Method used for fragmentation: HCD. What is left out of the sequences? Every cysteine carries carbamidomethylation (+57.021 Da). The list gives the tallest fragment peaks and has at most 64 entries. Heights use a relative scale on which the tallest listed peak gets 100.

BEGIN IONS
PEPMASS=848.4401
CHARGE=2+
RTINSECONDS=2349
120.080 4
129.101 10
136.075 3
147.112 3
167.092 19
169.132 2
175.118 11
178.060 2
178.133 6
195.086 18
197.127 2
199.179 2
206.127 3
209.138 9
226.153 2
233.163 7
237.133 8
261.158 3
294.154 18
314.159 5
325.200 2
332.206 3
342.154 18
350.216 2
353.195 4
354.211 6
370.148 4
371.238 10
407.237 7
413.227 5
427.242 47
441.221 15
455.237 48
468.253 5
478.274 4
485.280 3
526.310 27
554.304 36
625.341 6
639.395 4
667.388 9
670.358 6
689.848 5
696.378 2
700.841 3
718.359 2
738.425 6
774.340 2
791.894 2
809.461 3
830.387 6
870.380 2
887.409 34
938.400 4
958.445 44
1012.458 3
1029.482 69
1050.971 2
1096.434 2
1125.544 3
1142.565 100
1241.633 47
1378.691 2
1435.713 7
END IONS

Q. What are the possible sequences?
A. IFGHVLAAGCGQNPVR
Match probability: 99%
Lower-ranked matches: none found

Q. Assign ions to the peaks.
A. 175.12 [y1 +R], 371.24 [y3 +PV], 485.28 [y4 +N], 670.36 [y6 +GQ], 830.39 [y7 +C], 887.41 [y8 +G], 958.45 [y9 +A], 1029.48 [y10 +A], 1142.57 [y11 +L], 1241.63 [y12 +V], 1378.69 [y13 +H], 689.85 [y13^2], 1435.71 [y14 +G], 718.36 [y14^2], 791.89 [y15^2 +F], 261.16 [b2 +IF], 455.24 [b4 +GH], 554.30 [b5 +V], 667.39 [b6 +L], 738.43 [b7 +A], 809.46 [b8 +A], 354.21 [y3-NH3], 468.25 [y4-NH3], 870.38 [y8-NH3], 1012.46 [y10-NH3], 1125.54 [y11-NH3], 233.16 [a2], 427.24 [a4], 526.31 [a5], 639.40 [a6], 167.09 [internal-GH-CO], 169.13 [internal-PV-CO], 195.09 [internal-GH], 197.13 [internal-PV], 209.14 [internal-HV-CO], 237.13 [internal-HV], 294.15 [internal-GHV], 342.15 [internal-FGH], 350.22 [internal-HVL], 407.24 [internal-GHVL], 441.22 [internal-FGHV], 120.08 [Imm-F]

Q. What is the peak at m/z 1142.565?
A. At m/z 1142.565 the ion is y11, which denotes the last 11 residues (LAAGCGQNPVR), charge 1+.

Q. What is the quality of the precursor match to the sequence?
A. The calculated m/z is 848.4410, so the error is -1.1 ppm.

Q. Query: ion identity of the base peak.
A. m/z 1142.565 represents y11, namely the last 11 residues (LAAGCGQNPVR), charge 1+.